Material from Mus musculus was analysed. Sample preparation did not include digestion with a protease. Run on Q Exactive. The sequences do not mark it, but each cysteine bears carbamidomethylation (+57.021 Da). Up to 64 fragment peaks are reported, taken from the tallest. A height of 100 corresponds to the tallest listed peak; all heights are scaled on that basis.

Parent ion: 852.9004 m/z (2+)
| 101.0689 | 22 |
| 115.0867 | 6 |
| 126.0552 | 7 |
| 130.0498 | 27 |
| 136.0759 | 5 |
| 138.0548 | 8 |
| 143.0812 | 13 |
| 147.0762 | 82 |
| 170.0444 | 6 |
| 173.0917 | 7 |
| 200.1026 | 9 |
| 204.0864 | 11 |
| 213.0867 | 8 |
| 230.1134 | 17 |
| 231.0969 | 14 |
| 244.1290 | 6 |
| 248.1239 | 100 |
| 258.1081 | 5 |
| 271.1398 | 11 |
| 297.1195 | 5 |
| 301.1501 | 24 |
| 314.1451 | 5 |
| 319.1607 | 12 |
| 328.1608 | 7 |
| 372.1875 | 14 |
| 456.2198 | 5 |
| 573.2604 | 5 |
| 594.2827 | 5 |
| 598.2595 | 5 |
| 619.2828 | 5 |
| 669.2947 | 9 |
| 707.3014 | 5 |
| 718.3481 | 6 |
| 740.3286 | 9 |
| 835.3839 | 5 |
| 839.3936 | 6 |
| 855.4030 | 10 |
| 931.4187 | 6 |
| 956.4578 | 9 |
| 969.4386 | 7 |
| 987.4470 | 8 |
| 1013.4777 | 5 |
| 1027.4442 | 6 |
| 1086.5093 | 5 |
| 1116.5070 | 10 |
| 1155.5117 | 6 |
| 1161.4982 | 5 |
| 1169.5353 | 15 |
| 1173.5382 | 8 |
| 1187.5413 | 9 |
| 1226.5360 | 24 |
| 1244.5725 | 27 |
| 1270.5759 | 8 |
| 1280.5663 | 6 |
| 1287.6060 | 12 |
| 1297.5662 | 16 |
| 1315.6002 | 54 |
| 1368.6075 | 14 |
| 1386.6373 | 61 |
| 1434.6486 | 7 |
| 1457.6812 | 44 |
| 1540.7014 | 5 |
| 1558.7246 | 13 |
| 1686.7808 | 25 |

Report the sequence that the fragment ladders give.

The precursor ion at m/z 852.9004 carries charge 2+, so its neutral mass is 1703.786 Da.

y ladder, starting at 19.018 for water plus a proton, read from the C-terminus:
y1 147.0762: +128.0584 = Q
y2 248.1239: +101.0477 = T
y3 319.1607: +71.0368 = A
y 987.4470: +668.2863 = a gap, not read here
y 1086.5093: +99.0623 = V
y 1434.6486: +348.1393 = a gap, not read here
Spacing between the final y ion and MH+: 270.14 = a gap, perhaps N + R

From the N-terminus, the b series, with one proton (1.007) as its origin:
b2 143.0812: +142.0739 = a mass that would fit A + A
b3 271.1398: +128.0586 = Q
b4 328.1608: +57.0210 = G
b5 456.2198: +128.0590 = Q
b6 619.2828: +163.0630 = Y
b7 718.3481: +99.0653 = V
b8 855.4030: +137.0549 = H
b9 956.4578: +101.0548 = T
b10 1013.4777: +57.0199 = G
b12 1187.5413: +174.0636 = a mass that would fit S + S
b13 1244.5725: +57.0312 = G
b14 1315.6002: +71.0277 = A
b15 1386.6373: +71.0371 = A
b16 1457.6812: +71.0439 = A
b17 1558.7246: +101.0434 = T
Remainder from the last b ion to MH+ minus water: 128.06 = Q

Reading, N- to C-terminus: (142.0739 Da)QGQYVHTG(174.0636 Da)GAAATQ (unresolved stretches are given as masses).

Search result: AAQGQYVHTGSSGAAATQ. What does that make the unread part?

AA weighs 142.074, for the gap of 142.0739.
SS weighs 174.064, for the gap of 174.0636.
Its calculated mass is 1703.786 Da, and the precursor gives 1703.786.

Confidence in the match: 99%
What each peak is:
115.0867	a2+
130.0498	y1-NH3+
136.0759	immonium Y
143.0812	b2+
147.0762	y1+
173.0917	internal AT
200.1026	internal AQ
230.1134	y2-H2O+
231.0969	y2-NH3+
244.1290	internal AAT
248.1239	y2+
271.1398	b3+
301.1501	y3-H2O+
314.1451	internal QGQ
319.1607	y3+
328.1608	b4+
372.1875	y4-H2O+
456.2198	b5+
619.2828	b6+
718.3481	b7+
855.4030	b8+
956.4578	b9+
969.4386	y11-H2O+
987.4470	y11+
1013.4777	b10+
1086.5093	y12+
1169.5353	b12-H2O+
1187.5413	b12+
1244.5725	b13+
1287.6060	a14+
1315.6002	b14+
1386.6373	b15+
1434.6486	y15+
1457.6812	b16+
1540.7014	b17-H2O+
1558.7246	b17+